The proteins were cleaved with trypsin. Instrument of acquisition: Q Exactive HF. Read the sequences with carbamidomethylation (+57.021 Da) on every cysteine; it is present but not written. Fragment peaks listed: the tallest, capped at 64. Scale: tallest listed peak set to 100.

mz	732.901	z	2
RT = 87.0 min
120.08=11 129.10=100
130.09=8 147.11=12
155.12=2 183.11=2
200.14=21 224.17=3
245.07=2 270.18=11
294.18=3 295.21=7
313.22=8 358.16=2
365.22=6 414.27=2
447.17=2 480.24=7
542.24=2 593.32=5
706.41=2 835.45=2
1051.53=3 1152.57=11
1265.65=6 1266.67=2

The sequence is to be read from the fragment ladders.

The precursor appears at m/z 732.901 with charge 2+; its neutral mass is 1463.787 Da.

Series: y; read from: C-terminus; start: water plus a proton (19.018):
y1 147.11: +128.09 = K
y2 294.18: +147.07 = F
y3 365.22: +71.04 = A
y4 480.24: +115.02 = D
y5 593.32: +113.08 = L/I
y6 706.41: +113.09 = L/I
y7 835.45: +129.04 = E
y9 1051.53: +216.08 = maybe D + T, or E + S; order not shown
y10 1152.57: +101.04 = T
y11 1265.65: +113.08 = L/I
From the end of the y ladder to the whole peptide (MH+): 199.14 = maybe A + K; order not shown

From a start of one proton (1.007), the b ions read from the N-terminal end:
b2 200.14: +199.13 = maybe A + K; order not shown
b3 313.22: +113.08 = L/I
b4 414.27: +101.05 = T

Putting the steps together: <199.13>LT<216.08>ELLDAFK. This is not a full sequence. Leu and Ile weigh the same, so both are written L.

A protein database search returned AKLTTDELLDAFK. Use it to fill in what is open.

199.13: AK, 199.132 by calculation
216.08: TD, 216.075 by calculation
Calculated mass 1463.787 Da; observed 1463.787 Da.

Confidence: near certain
What each peak is:
  120.08 Imm-F
  129.10 y1-H2O
  130.09 y1-NH3
  147.11 y1
  183.11 b2-NH3
  200.14 b2
  245.07 internal DE
  294.18 y2
  295.21 b3-H2O
  313.22 b3
  358.16 internal DEL
  365.22 y3
  414.27 b4
  480.24 y4
  593.32 y5
  706.41 y6
  835.45 y7
  1051.53 y9
  1152.57 y10
  1265.65 y11